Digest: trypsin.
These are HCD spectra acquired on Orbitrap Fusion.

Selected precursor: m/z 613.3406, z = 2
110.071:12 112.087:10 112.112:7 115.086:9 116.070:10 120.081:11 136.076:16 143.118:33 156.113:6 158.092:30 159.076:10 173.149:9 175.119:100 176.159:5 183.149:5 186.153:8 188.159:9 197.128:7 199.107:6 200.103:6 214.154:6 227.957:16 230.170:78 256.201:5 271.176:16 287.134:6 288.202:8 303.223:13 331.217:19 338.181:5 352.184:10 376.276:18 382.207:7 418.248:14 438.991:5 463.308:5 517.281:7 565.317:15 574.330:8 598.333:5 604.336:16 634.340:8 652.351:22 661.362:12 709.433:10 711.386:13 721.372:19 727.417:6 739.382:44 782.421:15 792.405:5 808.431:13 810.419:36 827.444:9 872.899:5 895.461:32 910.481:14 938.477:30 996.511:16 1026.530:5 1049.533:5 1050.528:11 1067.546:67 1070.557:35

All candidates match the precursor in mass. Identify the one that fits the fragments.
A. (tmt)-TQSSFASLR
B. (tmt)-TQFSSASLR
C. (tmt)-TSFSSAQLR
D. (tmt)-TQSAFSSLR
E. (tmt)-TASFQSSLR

(tmt)-TSFSSAQLR (C). How many b and y ions match? 5 for A, 5 for B, 13 for C, 5 for D and 5 for E.

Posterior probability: 99%
Peak identities: Imm-R-17 112.087, Imm-F 120.081, y1-17 158.092, internal SA 159.076, y1 175.119, internal AQ 200.103, whole tag 230.170, y2-17 271.176, internal SAQ 287.134, y2 288.202, a1 303.223, b1 331.217, b2 418.248, b3 565.317, y5 574.330, parent-18(2+) 604.336, b4-18 634.340, b4 652.351, y6 661.362, a5 711.386, b5-18 721.372, b5 739.382, a6 782.421, b6-18 792.405, y7 808.431, b6 810.419, y8 895.461, a7 910.481, b7 938.477